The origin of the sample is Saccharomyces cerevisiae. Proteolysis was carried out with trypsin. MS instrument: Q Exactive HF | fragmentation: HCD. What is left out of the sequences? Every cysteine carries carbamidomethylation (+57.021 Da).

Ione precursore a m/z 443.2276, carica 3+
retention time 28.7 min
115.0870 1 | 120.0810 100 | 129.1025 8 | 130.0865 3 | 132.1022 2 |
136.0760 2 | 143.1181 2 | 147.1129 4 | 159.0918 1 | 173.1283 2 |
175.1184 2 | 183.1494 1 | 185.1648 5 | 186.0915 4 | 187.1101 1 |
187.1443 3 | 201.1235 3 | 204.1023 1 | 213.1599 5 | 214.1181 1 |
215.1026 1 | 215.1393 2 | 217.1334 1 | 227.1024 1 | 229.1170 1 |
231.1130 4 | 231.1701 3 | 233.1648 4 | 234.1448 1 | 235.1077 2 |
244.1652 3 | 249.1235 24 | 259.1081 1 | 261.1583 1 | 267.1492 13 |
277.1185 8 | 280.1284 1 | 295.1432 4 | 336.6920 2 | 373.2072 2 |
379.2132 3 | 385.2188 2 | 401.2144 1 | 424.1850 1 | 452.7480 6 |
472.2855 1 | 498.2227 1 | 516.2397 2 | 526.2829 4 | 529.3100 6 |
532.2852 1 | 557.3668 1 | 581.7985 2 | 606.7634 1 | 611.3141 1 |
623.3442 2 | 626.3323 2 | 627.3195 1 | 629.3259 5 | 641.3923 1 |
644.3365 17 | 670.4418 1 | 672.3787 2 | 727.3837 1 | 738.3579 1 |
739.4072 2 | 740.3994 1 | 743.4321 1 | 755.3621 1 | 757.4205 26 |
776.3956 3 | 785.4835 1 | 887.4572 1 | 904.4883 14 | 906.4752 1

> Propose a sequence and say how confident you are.
#1 FEFFIDRPEK	very strong

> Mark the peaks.
120.0810 (imm(F)), 129.1025 (y(1)-18), 130.0865 (y(1)-17), 147.1129 (y(1)), 187.1101 (y(3)(2+)), 201.1235 (internal ID-28), 227.1024 (internal PE), 229.1170 (internal ID), 233.1648 (internal FI-28), 249.1235 (a(2)), 259.1081 (b(2)-18), 261.1583 (internal FI), 267.1492 (internal FF-28), 277.1185 (b(2)), 295.1432 (internal FF), 373.2072 (y(3)), 379.2132 (y(6)(2+)), 385.2188 (internal IDR), 424.1850 (b(3)), 452.7480 (y(7)(2+)), 526.2829 (y(8)(2+)), 529.3100 (y(4)), 532.2852 (internal FIDR), 581.7985 (y(9)-18(2+)), 626.3323 (y(5)-18), 644.3365 (y(5)), 739.4072 (y(6)-18), 740.3994 (y(6)-17), 757.4205 (y(6)), 887.4572 (y(7)-17), 904.4883 (y(7))

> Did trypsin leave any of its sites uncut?
Zero missed sites.

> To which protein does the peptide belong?
Tyrosine--tRNA ligase, cytoplasmic (TYS1, P36421), residues 286 to 295.